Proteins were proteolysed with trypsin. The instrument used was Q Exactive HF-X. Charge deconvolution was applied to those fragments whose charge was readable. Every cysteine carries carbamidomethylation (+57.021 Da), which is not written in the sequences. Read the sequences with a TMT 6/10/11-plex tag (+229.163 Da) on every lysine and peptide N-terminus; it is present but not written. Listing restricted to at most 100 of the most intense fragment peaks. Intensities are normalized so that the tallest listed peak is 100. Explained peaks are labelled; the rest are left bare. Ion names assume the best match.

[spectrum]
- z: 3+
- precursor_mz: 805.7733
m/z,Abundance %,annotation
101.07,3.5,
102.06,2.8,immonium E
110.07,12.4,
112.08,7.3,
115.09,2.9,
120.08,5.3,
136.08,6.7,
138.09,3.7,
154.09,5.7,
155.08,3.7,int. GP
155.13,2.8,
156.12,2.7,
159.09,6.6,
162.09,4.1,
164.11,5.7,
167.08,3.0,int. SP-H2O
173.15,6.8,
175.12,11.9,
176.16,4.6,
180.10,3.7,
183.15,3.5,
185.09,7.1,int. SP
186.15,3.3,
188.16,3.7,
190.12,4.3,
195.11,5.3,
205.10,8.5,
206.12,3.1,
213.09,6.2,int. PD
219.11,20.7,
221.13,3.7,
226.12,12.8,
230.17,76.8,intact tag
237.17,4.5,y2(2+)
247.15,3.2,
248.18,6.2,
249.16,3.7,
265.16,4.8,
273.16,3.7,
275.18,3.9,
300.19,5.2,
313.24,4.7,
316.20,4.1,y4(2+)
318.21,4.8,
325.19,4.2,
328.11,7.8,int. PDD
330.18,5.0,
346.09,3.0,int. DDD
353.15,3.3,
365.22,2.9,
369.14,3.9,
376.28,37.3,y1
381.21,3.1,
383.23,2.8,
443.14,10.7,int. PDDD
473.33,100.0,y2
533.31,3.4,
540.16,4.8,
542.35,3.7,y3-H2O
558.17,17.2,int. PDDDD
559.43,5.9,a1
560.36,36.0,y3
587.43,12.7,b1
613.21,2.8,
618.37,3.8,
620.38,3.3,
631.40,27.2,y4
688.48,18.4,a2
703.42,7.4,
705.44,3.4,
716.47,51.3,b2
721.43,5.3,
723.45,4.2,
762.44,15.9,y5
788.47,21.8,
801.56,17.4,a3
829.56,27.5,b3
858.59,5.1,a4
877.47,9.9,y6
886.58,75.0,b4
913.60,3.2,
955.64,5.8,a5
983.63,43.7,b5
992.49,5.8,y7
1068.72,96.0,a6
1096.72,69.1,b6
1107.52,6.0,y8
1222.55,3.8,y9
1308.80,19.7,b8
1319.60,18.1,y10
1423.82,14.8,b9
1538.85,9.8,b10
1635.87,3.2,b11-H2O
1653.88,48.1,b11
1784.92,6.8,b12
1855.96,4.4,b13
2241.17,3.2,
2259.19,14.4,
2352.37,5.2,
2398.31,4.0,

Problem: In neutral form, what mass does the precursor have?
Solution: Result 2414.298 Da; calc: (m/z − 1.00728) × 3.

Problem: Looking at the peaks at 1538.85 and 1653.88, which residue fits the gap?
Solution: Gap of 115.03 observed, consistent with residue mass 115.03 for aspartate (D).

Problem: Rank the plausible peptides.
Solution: KELGPLPDDDDMASPK
Chance of being right: 0.99
Also possible: none found

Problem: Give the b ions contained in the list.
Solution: b1, b2, b3, b4, b5, b6, b8, b9, b10, b11, b12 and b13.